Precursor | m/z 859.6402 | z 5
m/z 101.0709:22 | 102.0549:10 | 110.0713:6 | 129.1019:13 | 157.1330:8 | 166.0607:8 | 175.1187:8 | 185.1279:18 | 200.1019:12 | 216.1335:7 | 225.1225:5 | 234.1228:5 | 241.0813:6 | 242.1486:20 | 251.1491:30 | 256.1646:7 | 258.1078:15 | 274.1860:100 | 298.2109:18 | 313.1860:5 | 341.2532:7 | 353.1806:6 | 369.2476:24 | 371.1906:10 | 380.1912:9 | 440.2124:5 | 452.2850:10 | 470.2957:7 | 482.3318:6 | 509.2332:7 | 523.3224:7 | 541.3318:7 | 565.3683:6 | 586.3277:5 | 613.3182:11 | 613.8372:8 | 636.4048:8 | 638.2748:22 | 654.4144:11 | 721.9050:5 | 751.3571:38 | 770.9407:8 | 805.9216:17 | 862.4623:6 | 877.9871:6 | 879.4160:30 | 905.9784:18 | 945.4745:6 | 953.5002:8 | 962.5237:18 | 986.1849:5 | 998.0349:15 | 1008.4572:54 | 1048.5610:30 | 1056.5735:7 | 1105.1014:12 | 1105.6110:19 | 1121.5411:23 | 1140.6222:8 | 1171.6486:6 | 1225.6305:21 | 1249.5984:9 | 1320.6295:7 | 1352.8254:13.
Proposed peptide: LHEEEIQELQAQIQEQHVQIDVDVSKPDLTAALRDVR as its M+1 isotope
Certainty: 0.60
Next best: LHEEEIQELQAQIQ[+0.9840]EQHVQIDVDVSKPDLTAALRDVR (confidence 0.10); LHEEEIQELQAQIQEQ[+0.9840]HVQIDVDVSKPDLTAALRDVR (confidence 0.10); LHEEEIQELQAQ[+0.9840]IQEQHVQIDVDVSKPDLTAALRDVR (confidence 0.05)
Protein match: Vimentin (VIM, P08670)
Residues: 237-273
Labelled peaks under the best match:
- 175.1187: y1
- 274.1860: y2
- 613.8372: y11 2+
- 770.9407: y14 2+
- 877.9871: y16 2+
- 1105.6110: y20 2+
- 251.1491: b2
- 380.1912: b3
- 509.2332: b4
- 638.2748: b5
- 751.3571: b6
- 879.4160: b7
- 440.2124: b7 2+
- 1008.4572: b8
- 1121.5411: b9
- 1249.5984: b10
- 1320.6295: b11
- 157.1330: int. AL-CO
- 185.1279: int. AL
- 200.1019: int. QA
- 216.1335: int. SK
- 242.1486: int. IQ
- 256.1646: int. AAL
- 258.1078: int. QE
- 313.1860: int. LQA
- 353.1806: int. EIQ-H2O
- 371.1906: int. EIQ
- 101.0709: imm. Q
- 102.0549: imm. E
- 110.0713: imm. H

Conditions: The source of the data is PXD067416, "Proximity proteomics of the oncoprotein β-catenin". The sample was obtained from Homo sapiens. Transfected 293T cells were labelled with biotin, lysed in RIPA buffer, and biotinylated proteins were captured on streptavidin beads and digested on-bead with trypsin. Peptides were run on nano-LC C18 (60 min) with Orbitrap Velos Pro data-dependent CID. The sample: strain: HEK293T; material: cells, streptavidin pull-down of biotinylated proteins; treatment: biotin; dose: 500 µM biotin; time: 0.5 h biotin labelling; medium: DMEM with 10% fetal bovine serum. The protein sample was treated with trypsin for digestion. Spectra from LTQ Orbitrap Velos, fragmentation method HCD.